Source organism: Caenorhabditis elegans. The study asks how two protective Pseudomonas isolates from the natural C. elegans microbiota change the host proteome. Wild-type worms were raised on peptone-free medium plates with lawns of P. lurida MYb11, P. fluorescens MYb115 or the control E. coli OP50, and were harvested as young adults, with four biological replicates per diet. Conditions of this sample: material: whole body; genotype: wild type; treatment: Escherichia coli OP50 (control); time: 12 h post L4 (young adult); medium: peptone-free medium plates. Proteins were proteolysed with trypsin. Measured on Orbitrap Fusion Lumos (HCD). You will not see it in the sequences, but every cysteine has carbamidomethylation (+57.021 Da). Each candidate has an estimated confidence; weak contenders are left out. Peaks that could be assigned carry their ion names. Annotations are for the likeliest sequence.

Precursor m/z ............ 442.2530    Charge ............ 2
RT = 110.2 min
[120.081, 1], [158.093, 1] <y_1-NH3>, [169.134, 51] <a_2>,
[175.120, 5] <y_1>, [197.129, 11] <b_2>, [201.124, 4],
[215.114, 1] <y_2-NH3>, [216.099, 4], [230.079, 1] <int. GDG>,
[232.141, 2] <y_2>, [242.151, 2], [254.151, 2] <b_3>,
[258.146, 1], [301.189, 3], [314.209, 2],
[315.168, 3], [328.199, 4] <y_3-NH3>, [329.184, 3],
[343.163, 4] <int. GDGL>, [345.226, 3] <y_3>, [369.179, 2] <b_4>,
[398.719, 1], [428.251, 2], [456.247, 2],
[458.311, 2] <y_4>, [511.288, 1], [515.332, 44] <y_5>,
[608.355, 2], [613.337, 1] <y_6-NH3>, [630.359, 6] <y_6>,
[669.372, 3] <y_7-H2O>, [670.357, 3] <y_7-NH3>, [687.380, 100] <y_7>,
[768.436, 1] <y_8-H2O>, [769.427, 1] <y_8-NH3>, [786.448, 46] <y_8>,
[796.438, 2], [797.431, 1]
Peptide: PVGDGLLGR
P(correct): 99%
Modifications: none; Molecular formula: C38H66N12O12; Precursor error: -1.0 ppm; Intensity explained: 89%; Bond coverage: 8 of 8; Protein's organism: Caenorhabditis elegans; Order taken from the database: none